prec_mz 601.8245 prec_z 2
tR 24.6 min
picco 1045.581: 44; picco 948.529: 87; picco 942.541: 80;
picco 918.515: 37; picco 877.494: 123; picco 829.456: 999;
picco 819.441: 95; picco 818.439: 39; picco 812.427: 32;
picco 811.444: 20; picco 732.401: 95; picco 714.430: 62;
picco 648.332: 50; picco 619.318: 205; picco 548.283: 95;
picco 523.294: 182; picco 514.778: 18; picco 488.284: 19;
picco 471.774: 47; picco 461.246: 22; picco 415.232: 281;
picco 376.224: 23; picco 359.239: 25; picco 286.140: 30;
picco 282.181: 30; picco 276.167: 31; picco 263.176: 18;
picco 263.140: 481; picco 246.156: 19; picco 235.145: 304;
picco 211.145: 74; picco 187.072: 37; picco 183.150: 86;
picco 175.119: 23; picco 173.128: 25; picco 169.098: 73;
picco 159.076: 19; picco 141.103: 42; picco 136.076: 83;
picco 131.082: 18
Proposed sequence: EGVVGISGIDTR (confidence 90%)
Mass error: +3.5 ppm
Backbone bonds with an ion: 6 of 11
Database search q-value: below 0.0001
Order taken from the database: E1-G2, G5-I6, S7-D10
Explained peaks:
picco 1045.581: 44 ?; picco 948.529: 87 ?; picco 942.541: 80 ?;
picco 918.515: 37 ?; picco 877.494: 123 ?; picco 829.456: 999 ?;
picco 819.441: 95 ?; picco 818.439: 39 y8; picco 812.427: 32 ?;
picco 811.444: 20 ?; picco 732.401: 95 ?; picco 714.430: 62 ?;
picco 648.332: 50 y6; picco 619.318: 205 ?; picco 548.283: 95 ?;
picco 523.294: 182 ?; picco 514.778: 18 ?; picco 488.284: 19 ?;
picco 471.774: 47 ?; picco 461.246: 22 ?; picco 415.232: 281 ?;
picco 376.224: 23 ?; picco 359.239: 25 ?; picco 286.140: 30 b3;
picco 282.181: 30 ?; picco 276.167: 31 y2; picco 263.176: 18 ?;
picco 263.140: 481 ?; picco 246.156: 19 ?; picco 235.145: 304 ?;
picco 211.145: 74 ?; picco 187.072: 37 b2; picco 183.150: 86 ?;
picco 175.119: 23 y1; picco 173.128: 25 ?; picco 169.098: 73 ?;
picco 159.076: 19 a2; picco 141.103: 42 ?; picco 136.076: 83 ?;
picco 131.082: 18 ?

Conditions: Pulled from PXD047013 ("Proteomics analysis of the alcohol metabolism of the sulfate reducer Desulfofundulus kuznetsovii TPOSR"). The sample analysed here came from Desulfofundulus sp. TPOSR. Conditions of this sample: strain: TPOSR (DSM 110707); genome: GCF_011393055.1; material: cells; treatment: lactate (20 mM) as electron donor; time: mid-exponential phase. Enzymatic digestion was performed using trypsin. Instrument: Orbitrap Exploris 480, HCD.